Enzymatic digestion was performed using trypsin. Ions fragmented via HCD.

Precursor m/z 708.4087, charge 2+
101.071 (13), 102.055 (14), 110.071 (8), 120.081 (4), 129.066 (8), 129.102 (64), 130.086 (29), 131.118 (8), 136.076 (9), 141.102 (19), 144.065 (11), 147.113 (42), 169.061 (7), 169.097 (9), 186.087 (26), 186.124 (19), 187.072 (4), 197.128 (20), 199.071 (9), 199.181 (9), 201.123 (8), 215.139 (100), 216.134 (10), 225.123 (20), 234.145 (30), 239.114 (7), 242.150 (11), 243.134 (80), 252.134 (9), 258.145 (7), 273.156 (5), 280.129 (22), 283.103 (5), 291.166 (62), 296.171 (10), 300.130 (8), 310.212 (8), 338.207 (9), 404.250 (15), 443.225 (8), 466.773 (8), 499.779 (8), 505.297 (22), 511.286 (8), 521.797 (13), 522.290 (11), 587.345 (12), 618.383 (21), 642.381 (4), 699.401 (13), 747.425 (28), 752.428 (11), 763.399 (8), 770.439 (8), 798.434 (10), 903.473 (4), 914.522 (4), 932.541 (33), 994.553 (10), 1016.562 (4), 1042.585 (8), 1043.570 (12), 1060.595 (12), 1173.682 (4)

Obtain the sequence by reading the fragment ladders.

From precursor m/z 708.4087 and charge 2+, the neutral mass comes to 1414.803 Da.

Series: y; read from: C-terminus; start: water plus a proton (19.018):
y1 147.113: +128.095 = K
y2 234.145: +87.032 = S
y3 291.166: +57.021 = G
y4 404.250: +113.084 = L/I
y5 505.297: +101.047 = T
y6 618.383: +113.086 = L/I
y7 747.425: +129.042 = E
y8 932.541: +185.116 = K(+57.02)
y9 1060.595: +128.054 = Q
y10 1173.682: +113.087 = L/I
From the end of the y ladder to the whole peptide (MH+): 242.13 = maybe E + L/I, or K + N; order not shown

b series read N-terminus first; origin at a proton (1.007):
b2 243.134: +242.127 = maybe E + L/I, or K + N; order not shown
b ion 798.434: +555.300 = a gap, not read here

Together the steps give {242.127}LQK(+57.02)ELTLGSK, with each open stretch written as its mass. L is written for L/I.

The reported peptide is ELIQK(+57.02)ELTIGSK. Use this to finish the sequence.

EL accounts for the 242.127 gap (calc. 242.127).
Peptide mass: 1414.803 Da (calculated).

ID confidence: 90%
Peak assignments:
- 101.071: immonium Q
- 102.055: a1
- 129.102: y1-H2O
- 130.086: y1-NH3
- 147.113: y1
- 215.139: a2
- 216.134: y2-H2O
- 225.123: b2-H2O
- 234.145: y2
- 242.150: internal IQ
- 243.134: b2
- 258.145: internal IGS
- 273.156: y3-H2O
- 291.166: y3
- 338.207: b3-H2O
- 404.250: y4
- 443.225: internal QK(+57.02)E
- 466.773: y8^2
- 505.297: y5
- 521.797: y9-H2O^2
- 522.290: y9-NH3^2
- 587.345: y10^2
- 618.383: y6
- 699.401: precursor-H2O^2
- 747.425: y7
- 770.439: a6
- 798.434: b6
- 914.522: y8-H2O
- 932.541: y8
- 994.553: b8-H2O
- 1042.585: y9-H2O
- 1043.570: y9-NH3
- 1060.595: y9
- 1173.682: y10